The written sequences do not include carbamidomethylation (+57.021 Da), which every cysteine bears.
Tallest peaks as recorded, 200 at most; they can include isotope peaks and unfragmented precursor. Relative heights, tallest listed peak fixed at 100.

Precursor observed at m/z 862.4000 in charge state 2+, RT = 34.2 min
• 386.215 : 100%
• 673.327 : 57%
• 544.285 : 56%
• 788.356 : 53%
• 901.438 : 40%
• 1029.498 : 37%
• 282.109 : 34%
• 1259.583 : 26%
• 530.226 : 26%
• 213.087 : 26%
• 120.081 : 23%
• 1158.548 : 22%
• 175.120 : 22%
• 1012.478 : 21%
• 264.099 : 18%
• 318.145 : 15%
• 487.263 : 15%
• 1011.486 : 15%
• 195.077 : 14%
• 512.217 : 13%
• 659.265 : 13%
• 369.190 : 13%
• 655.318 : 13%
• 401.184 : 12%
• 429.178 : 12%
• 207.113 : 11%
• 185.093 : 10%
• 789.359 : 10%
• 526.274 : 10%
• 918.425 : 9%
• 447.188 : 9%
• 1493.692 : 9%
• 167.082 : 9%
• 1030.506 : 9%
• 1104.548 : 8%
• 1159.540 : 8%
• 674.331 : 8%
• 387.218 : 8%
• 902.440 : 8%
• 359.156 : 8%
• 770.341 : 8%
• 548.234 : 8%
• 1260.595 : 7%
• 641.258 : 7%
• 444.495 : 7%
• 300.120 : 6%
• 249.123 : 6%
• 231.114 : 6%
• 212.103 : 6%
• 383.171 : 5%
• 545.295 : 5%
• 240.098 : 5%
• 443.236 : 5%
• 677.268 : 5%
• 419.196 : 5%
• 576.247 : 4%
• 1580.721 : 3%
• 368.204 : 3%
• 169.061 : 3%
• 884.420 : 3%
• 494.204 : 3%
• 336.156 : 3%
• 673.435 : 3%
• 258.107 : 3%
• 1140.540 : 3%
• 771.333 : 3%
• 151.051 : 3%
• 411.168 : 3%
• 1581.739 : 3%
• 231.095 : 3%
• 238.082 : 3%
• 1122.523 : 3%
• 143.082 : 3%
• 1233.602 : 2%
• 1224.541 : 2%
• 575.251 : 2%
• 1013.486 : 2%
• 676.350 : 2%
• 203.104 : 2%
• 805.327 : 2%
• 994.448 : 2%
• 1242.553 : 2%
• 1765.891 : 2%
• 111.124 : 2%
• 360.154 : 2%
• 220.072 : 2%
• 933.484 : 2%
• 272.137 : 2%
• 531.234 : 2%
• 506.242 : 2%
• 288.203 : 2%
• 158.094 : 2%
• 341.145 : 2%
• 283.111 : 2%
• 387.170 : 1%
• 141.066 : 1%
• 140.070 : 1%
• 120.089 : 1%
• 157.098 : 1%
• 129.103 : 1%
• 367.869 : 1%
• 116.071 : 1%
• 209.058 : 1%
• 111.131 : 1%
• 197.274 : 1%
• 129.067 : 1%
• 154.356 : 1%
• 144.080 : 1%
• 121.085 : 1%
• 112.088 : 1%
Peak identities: 175.12: y1 +R, 386.22: y3 +PN, 487.26: y4 +T, 544.29: y5 +G, 673.33: y6 +E, 788.36: y7 +D, 901.44: y8 +L, 1029.50: y9 +Q, 1158.55: y10 +E, 1259.58: y11 +T, 1493.69: y13 +SF, 1580.72: y14 +S, 231.10: b2 +[+42.0106]-TS, 158.09: y1-17, 272.14: y2-17, 368.20: y3-18, 369.19: y3-17, 526.27: y5-18, 655.32: y6-18, 770.34: y7-18, 771.33: y7-17, 884.42: y8-17, 1011.49: y9-18, 1012.48: y9-17, 506.24: y9-18^2, 1140.54: y10-18, 1242.55: y11-17, 213.09: b2-18, 300.12: b3-18, 447.19: b4-18, 548.23: b5-18, 918.43: b8-18, 116.07: a1, 203.10: a2, 212.10: internal PN, 231.11: internal FT-18, 240.10: internal EQ-18, 249.12: internal FT, 258.11: internal EQ, 318.15: internal SFT-18, 336.16: internal SFT, 341.15: internal TEQ-18, 359.16: internal TEQ, 112.09: imm. R-17, 120.08: imm. F, 121.09: imm. F 13C, 387.22: y3 13C, 674.33: y6 13C, 789.36: y7 13C, 902.44: y8 13C, 1013.49: y9-17 13C, 1030.51: y9 13C, 1260.60: y11 13C
Candidate sequences: {"[+42.0106]-TSSFTEQLDEGTPNR": "good"}
PTMs: acetylation on the N-terminus
Mass error: +9.1 ppm
Explained intensity: 71%
Bond coverage: 12 of 14
Species: Homo sapiens
Observed mass: 1722.785 Da
Order not shown by the fragments: S3-F4, P13-N14

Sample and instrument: The sample was sourced from Homo sapiens. Digestion of the proteins employed trypsin. Which fragmentation method? HCD.